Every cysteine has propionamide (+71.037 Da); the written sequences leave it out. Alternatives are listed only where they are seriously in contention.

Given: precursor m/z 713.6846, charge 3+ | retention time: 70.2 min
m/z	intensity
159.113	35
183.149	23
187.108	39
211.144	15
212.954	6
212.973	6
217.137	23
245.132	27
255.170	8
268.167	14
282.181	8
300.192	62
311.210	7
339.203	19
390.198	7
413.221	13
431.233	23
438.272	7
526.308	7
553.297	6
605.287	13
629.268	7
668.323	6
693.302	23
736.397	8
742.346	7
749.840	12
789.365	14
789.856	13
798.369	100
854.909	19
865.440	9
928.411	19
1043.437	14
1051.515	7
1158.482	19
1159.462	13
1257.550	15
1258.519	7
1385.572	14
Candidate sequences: {"SVIMLPLGAVDDGEHSQNEK": "99%"}
Modified residues: none
Precursor error: +0.3 ppm
Cleavages seen: 12 of 19
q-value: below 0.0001
From protein: Carnosine dipeptidase 1 (CNDP1, F1MWP9)
Protein positions: 464-483
Protein's organism: Bos taurus
Order taken from the database: S1-V2, G8-A9, V10-D11, G13-E14, S16-Q17, N18-K20
Fragment assignments: 390.198 (y3 +NEK) | 605.287 (y5 +SQ) | 742.346 (y6 +H) | 928.411 (y8 +GE) | 1043.437 (y9 +D) | 629.268 (y11^2+ +VD) | 693.302 (y13^2+ +GA) | 749.840 (y14^2+ +L) | 798.369 (y15^2+ +P) | 854.909 (y16^2+ +L) | 187.108 (b2 +SV) | 300.192 (b3 +I) | 431.233 (b4 +M) | 789.365 (y15-18^2+) | 789.856 (y15-17^2+) | 282.181 (b3-18) | 413.221 (b4-18) | 526.308 (b5-18) | 159.113 (a2) | 183.149 (LP-28 internal) | 211.144 (LP internal) | 217.137 (IM-28 internal) | 245.132 (IM internal) | 268.167 (PLG internal) | 339.203 (PLGA internal) | 438.272 (PLGAV internal) | 553.297 (PLGAVD internal)

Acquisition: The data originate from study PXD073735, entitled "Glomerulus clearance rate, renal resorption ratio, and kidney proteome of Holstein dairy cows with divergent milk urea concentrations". Species of origin: Bos taurus. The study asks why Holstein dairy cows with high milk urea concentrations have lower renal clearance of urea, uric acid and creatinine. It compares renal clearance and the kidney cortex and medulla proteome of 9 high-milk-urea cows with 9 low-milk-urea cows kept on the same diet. Sample conditions: strain: German Holstein; material: kidney cortex and medulla; medium: total mixed ration, 15% crude protein. Protein cleavage by trypsin. Measurements were performed with Q Exactive HF as the instrument.